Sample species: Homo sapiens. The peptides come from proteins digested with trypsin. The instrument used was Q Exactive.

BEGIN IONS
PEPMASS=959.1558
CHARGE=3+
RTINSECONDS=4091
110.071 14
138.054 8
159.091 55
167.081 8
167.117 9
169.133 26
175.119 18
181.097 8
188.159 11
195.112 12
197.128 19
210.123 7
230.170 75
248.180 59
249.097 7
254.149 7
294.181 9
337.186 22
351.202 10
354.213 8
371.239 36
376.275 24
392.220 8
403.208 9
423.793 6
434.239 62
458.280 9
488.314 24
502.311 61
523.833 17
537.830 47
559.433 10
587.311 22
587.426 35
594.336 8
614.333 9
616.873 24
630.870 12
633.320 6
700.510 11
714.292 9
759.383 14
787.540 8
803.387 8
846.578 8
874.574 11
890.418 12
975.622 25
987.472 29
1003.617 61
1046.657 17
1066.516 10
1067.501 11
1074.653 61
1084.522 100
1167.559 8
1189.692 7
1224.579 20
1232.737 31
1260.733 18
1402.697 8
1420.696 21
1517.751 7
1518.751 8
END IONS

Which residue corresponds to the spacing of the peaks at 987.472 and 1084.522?
Gap of 97.050 observed, consistent with residue mass 97.053 for proline (P).

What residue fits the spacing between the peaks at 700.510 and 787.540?
The observed gap, 87.030, agrees with the residue mass of serine (S), 87.032.

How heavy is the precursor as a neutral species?
2874.446 Da, obtained as 3 × (m/z − 1.00728).

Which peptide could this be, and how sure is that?
[TMT6plex]-K[TMT6plex]ISSEAWPPVGT[Phospho]PPSSESEPVR
Chance of being right: 99%
Competing matches: -

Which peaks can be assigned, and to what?
159.091 [imm W], 167.117 [internal PP-CO], 169.133 [internal PV-CO], 175.119 [y1], 195.112 [internal PP], 197.128 [internal PV], 230.170 [tag ion], 254.149 [internal PVG], 294.181 [internal PPV], 351.202 [internal PPVG], 354.213 [y3-NH3], 371.239 [y3], 502.311 [b5^2+], 537.830 [b6^2+], 559.433 [a1], 587.311 [y5], 587.426 [b1], 630.870 [b7^2+], 700.510 [b2], 759.383 [y15-H3PO4^2+], 787.540 [b3], 803.387 [y7], 846.578 [a4], 874.574 [b4], 890.418 [y8], 975.622 [a5], 987.472 [y9], 1003.617 [b5], 1046.657 [a6], 1066.516 [y10-H2O], 1067.501 [y10-NH3], 1074.653 [b6], 1084.522 [y10], 1167.559 [y11-H3PO4], 1224.579 [y12-H3PO4], 1232.737 [a7], 1260.733 [b7], 1420.696 [y14-H3PO4], 1517.751 [y15-H3PO4], 1518.751 [y15-H3PO4 iso1]